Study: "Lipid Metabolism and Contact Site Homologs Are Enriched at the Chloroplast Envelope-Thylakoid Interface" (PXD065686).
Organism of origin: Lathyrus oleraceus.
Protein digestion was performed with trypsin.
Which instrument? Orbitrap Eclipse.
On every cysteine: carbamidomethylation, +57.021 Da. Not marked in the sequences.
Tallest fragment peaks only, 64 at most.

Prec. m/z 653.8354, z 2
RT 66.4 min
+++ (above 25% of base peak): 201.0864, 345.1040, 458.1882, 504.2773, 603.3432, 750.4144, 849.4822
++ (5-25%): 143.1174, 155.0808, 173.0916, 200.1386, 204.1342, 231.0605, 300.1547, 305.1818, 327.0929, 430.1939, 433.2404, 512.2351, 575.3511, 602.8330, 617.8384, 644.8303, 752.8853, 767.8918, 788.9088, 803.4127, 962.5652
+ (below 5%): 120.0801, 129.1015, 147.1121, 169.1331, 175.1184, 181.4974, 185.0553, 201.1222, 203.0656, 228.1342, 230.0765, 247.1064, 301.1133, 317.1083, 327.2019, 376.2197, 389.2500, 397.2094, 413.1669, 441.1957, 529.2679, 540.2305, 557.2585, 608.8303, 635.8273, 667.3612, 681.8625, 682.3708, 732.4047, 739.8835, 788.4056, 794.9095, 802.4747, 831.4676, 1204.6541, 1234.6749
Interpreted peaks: 120.0801 = F immonium, 129.1015 = y1-H2O, 147.1121 = y1, 155.0808 = AT-H2O internal, 173.0916 = AT internal, 200.1386 = NL-CO internal, 203.0656 = a2, 204.1342 = y2, 228.1342 = NL internal, 230.0765 = DN internal, 231.0605 = b2, 305.1818 = y3, 317.1083 = a3, 327.0929 = b3-H2O, 327.2019 = NLV internal, 345.1040 = b3, 376.2197 = y4, 430.1939 = a4, 433.2404 = y5, 458.1882 = b4, 504.2773 = y6, 540.2305 = b5-NH3, 557.2585 = b5, 603.3432 = y7, 644.8303 = precursor-H2O++, 732.4047 = y8-H2O, 750.4144 = y8, 831.4676 = y9-H2O, 849.4822 = y9, 962.5652 = y10
Top candidate: DDNLVFVAGATGK
Probability: 99%
Elemental formula: C57H91N15O20
Calculated mass: 1305.6565 Da
Error: -0.2 ppm
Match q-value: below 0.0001
Residues the ladder does not order: none